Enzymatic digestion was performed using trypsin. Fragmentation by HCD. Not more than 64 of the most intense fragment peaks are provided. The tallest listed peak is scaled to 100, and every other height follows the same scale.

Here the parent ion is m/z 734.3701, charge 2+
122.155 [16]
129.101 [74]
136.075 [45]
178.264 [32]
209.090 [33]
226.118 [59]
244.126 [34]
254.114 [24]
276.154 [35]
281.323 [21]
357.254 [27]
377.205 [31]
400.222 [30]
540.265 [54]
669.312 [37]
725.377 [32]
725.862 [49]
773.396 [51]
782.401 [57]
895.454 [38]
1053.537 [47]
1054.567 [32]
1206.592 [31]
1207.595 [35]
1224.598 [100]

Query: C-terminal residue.
Lysine [K].

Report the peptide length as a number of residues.
Number of residues: 13.

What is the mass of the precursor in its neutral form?
1466.726 Da. Working: subtract the proton mass 1.00728 from the m/z, then multiply by 2.

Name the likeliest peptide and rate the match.
1. DKGNSALLEYTEK (confidence 0.99)

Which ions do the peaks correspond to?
[(129.10, "y1-18"), (136.08, "immonium Y"), (226.12, "b2-18"), (244.13, "b2"), (276.15, "y2"), (377.21, "y3"), (400.22, "b8^2"), (540.27, "y4"), (669.31, "y5"), (725.38, "precursor-18^2"), (725.86, "precursor-17^2"), (782.40, "y6"), (1053.54, "y9"), (1206.59, "y11-18"), (1207.60, "y11-17"), (1224.60, "y11")]